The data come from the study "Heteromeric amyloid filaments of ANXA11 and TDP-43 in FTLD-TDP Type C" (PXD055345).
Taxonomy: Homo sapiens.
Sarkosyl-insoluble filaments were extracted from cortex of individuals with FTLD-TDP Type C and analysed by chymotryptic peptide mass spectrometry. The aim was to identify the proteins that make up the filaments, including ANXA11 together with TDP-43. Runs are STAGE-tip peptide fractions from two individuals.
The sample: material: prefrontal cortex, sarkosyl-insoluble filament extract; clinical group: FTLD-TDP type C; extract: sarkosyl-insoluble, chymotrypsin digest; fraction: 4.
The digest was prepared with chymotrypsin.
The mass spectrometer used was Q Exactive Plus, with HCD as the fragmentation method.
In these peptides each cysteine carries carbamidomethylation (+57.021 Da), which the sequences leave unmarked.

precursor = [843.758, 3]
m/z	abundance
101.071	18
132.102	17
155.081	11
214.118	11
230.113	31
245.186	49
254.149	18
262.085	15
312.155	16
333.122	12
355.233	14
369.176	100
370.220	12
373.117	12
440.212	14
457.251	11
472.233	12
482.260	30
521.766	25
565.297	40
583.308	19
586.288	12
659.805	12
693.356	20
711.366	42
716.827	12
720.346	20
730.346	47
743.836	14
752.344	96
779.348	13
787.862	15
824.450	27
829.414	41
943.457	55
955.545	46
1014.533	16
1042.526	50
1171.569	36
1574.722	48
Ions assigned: 132.10 is y(1); 245.19 is y(2); 955.55 is y(9); 370.22 is b(3); 457.25 is b(4); 730.35 is b(7); 829.41 is b(8); 943.46 is b(9); 472.23 is b(9)^2+; 1042.53 is b(10); 521.77 is b(10)^2+; 1171.57 is b(11); 586.29 is b(11)^2+; 659.81 is b(12)^2+; 716.83 is b(13)^2+; 752.34 is b(14)^2+; 1574.72 is b(15); 787.86 is b(15)^2+; 355.23 is y(3)-18; 743.84 is b(14)-17^2+; 779.35 is b(15)-17^2+; 1014.53 is a(10); 155.08 is internal PG; 214.12 is internal NV; 230.11 is internal TQ; 254.15 is internal PGV; 262.09 is internal M(+15.99)N; 333.12 is internal M(+15.99)NA; 369.18 is internal PGVD; 482.26 is internal PGVDL; 583.31 is internal PGVDLT; 101.07 is Q immonium
Best hit: RNVSTGDVNVEM(+15.99)NAAPGVDLTQLL [0.99]
Molecular formula: C105H177N31O39S | Calculated mass: 2528.2541 Da | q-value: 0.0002 | Source protein: Keratin, type I cytoskeletal 10 (KRT10, P13645) | Organism: Homo sapiens | Observed mass: 2528.252 Da | Residues whose order the peaks leave open: R1-V3, T5-D7, P16-Q22